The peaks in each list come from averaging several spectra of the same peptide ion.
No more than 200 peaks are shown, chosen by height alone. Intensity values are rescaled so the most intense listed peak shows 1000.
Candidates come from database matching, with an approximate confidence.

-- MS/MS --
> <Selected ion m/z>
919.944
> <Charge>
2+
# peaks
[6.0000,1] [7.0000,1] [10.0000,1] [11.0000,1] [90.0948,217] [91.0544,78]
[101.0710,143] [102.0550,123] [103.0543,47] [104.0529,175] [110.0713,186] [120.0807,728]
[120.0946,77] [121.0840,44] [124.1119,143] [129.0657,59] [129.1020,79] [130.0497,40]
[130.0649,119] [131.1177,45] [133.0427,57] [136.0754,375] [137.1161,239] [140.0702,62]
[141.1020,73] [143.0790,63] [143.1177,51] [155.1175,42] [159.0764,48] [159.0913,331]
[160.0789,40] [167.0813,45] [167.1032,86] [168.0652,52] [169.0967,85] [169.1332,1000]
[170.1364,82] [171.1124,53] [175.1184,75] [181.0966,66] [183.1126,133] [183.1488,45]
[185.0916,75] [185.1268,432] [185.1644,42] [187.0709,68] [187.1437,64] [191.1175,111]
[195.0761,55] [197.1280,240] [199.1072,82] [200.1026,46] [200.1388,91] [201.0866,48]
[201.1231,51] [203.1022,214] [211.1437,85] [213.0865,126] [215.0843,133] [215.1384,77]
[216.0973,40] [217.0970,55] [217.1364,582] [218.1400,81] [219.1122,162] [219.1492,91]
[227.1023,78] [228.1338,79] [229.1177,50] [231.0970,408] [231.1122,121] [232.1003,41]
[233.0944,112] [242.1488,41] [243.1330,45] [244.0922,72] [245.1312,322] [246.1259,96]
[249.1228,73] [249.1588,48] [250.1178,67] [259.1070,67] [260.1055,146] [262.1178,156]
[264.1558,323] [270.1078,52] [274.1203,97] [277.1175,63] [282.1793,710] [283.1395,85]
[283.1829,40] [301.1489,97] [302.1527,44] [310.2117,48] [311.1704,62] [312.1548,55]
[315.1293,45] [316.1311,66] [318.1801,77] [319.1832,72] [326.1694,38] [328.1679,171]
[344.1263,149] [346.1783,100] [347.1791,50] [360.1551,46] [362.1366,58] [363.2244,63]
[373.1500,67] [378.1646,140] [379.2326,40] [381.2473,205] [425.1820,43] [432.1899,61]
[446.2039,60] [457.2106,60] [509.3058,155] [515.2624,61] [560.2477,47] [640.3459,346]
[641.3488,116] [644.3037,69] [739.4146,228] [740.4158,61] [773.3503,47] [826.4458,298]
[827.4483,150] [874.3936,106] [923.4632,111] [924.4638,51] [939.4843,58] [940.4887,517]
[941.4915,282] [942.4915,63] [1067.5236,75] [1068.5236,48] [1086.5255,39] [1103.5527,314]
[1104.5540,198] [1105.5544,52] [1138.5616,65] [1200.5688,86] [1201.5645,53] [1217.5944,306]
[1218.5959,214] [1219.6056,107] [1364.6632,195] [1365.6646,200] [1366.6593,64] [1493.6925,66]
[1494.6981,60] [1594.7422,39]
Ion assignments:
- 185.13: y1 +R(+10.01)
- 282.18: y2 +P
- 381.25: y3 +V
- 509.31: y4 +Q
- 640.35: y5 +M
- 739.41: y6 +V
- 826.45: y7 +S
- 940.49: y8 +N
- 1103.55: y9 +Y
- 1217.59: y10 +N
- 1364.66: y11 +F
- 1493.69: y12 +E
- 1594.74: y13 +T
- 245.13: b2 +LM
- 346.18: b3 +T
- 923.46: y8-NH3
- 1086.53: y9-NH3
- 1200.57: y10-NH3
- 328.17: b3-H2O
- 457.21: b4-H2O
- 217.14: a2
- 318.18: a3
- 169.13: int. VP-CO
- 197.13: int. VP
- 200.14: int. QV-CO
- 203.10: int. TE-CO
- 213.09: int. TE-H2O
- 215.08: int. MT-H2O
- 228.13: int. QV
- 231.10: int. TE
- 231.11: int. VM
- 233.09: int. MT
- 249.12: int. EF-CO
- 259.11: int. EF-H2O
- 260.11: int. MQ
- 262.12: int. FN
- 277.12: int. EF
- 283.14: int. NSV-H2O
- 301.15: int. NSV
- 344.13: int. MTE-H2O
- 360.16: int. TEF-H2O
- 362.14: int. MTE
- 378.16: int. TEF
- 425.18: int. FNY
- 432.19: int. NSVM
- 446.20: int. SVMQ
- 101.07: immonium Q
- 102.06: immonium E
- 104.05: immonium M
- 120.08: immonium F
- 136.08: immonium Y
- 121.08: immonium F M+1
- 170.14: int. VP-CO M+1
- 218.14: a2 M+1
- 232.10: int. TE M+1
- 283.18: y2 M+1
- 302.15: int. NSV M+1
- 347.18: b3 M+1
- 641.35: y5 M+1
- 740.42: y6 M+1
- 827.45: y7 M+1
- 924.46: y8-NH3 M+1
- 941.49: y8 M+1
- 942.49: y8 M+2
- 1104.55: y9 M+1
- 1105.55: y9 M+2
- 1201.56: y10-NH3 M+1
- 1218.60: y10 M+1
- 1219.61: y10 M+2
- 1365.66: y11 M+1
- 1366.66: y11 M+2
- 1494.70: y12 M+1
Suggested sequence: LMTEFNYNSVMQVPR(+10.01) 0.99
Chemical formula: C74[13C]6H125N17[15N]4O24S2
Theoretical neutral mass: 1837.8730 Da
Backbone bonds with an ion: 13 of 14

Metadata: Species of origin: Escherichia coli. Fragmented by HCD.